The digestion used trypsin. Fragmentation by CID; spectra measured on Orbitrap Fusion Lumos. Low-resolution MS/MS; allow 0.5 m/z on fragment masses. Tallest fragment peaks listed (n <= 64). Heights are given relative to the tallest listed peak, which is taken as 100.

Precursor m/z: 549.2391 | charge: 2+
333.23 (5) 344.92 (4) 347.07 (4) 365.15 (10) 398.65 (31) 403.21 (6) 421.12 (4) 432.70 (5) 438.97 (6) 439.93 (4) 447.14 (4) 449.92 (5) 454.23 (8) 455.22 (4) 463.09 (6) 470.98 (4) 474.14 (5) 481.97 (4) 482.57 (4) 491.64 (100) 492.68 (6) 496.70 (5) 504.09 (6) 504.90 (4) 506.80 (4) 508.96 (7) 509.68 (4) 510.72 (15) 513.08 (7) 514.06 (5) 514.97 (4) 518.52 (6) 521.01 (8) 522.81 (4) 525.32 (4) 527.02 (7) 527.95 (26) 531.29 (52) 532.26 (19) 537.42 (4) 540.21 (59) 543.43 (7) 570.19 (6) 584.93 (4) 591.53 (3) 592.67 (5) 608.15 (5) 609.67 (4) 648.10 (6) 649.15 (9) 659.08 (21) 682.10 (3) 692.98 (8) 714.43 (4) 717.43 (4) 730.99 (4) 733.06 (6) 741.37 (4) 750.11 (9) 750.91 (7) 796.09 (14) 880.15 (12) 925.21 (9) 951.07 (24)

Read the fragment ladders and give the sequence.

The neutral mass calculated from the precursor m/z 549.2391 and charge 2+ is 1096.464 Da.

y-ion series, C-terminus onward, starting at 19.018 (water plus a proton):
y 365.15: +346.13 = an unresolved gap
y 527.95: +162.80 = Y
y 659.08: +131.13 = M
y 796.09: +137.01 = H
y 925.21: +129.12 = E
Last y ion to MH+: 172.26 = a gap that may be A + T, or D + G (this step gives no order)

b series from the N-terminal end, starting value H+ (1.007):
b 438.97: +437.96 = an unresolved gap
b 733.06: +294.09 = a gap that may be F + F, or F + M(+15.99), or M + Y, or M(+15.99) + M(+15.99) (this step gives no order)
b 880.15: +147.09 = F
b 951.07: +70.92 = A
(MH+ - H2O) less the final b ion: 128.39 = K/Q

Reading, N- to C-terminus: <172.26>EHMYFA(K/Q) (unresolved stretches are given as masses).

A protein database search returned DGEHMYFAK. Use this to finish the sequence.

172.26: DG, 172.048 by calculation
Whole peptide: calculated 1096.465 Da, measured 1096.464.

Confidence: firm, 99%
Fragment annotation:
365.15 → y(3)+
398.65 → y(6)++
438.97 → b(4)+
454.23 → y(7)-H2O++
491.64 → y(8)++
527.95 → y(4)+
540.21 → parent-H2O++
659.08 → y(5)+
733.06 → b(6)+
796.09 → y(6)+
880.15 → b(7)+
925.21 → y(7)+
951.07 → b(8)+